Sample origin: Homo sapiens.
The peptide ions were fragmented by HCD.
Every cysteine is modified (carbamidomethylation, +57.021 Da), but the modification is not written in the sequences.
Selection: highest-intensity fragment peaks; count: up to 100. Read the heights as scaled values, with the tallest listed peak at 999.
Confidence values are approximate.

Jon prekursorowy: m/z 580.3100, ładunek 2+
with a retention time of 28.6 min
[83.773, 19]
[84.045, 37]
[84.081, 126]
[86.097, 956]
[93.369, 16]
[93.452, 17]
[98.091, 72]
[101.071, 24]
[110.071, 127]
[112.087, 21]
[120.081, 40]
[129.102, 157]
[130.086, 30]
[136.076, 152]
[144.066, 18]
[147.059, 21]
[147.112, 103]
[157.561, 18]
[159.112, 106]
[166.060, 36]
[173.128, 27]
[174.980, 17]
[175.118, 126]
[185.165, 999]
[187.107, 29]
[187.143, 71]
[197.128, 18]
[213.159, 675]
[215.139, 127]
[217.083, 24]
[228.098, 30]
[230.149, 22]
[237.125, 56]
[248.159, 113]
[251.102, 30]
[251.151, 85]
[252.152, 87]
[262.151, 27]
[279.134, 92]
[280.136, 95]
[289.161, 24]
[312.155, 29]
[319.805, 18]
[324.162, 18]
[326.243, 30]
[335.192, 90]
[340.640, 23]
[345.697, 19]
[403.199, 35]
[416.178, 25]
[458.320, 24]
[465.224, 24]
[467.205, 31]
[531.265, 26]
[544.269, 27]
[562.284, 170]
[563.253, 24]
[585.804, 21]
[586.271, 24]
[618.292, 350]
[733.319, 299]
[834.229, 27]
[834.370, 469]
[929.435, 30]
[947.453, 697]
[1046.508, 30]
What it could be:
1) LVLTDSQNNR | 0.90
Modified residues: none
Formula: C47H82N16O18
Matched intensity: 69%
Backbone bonds with an ion: 9 of 9
Source protein: Desmoglein-3 (DSG3, P32926)
Residues: 566-575
Measured neutral mass: 1158.605 Da
Peaks accounted for:
m/z 175.118: y1
m/z 289.161: y2
m/z 403.199: y3
m/z 531.265: y4
m/z 618.292: y5
m/z 733.319: y6
m/z 834.370: y7
m/z 947.453: y8
m/z 1046.508: y9
m/z 213.159: b2
m/z 326.243: b3
m/z 929.435: y8-H2O
m/z 465.224: y8-H2O++
m/z 185.165: a2
m/z 187.143: int LT-CO
m/z 197.128: int LT-H2O
m/z 215.139: int LT
m/z 217.083: int TD
m/z 84.045: imm Q-NH3
m/z 86.097: imm L/I
m/z 101.071: imm Q
m/z 112.087: imm R-NH3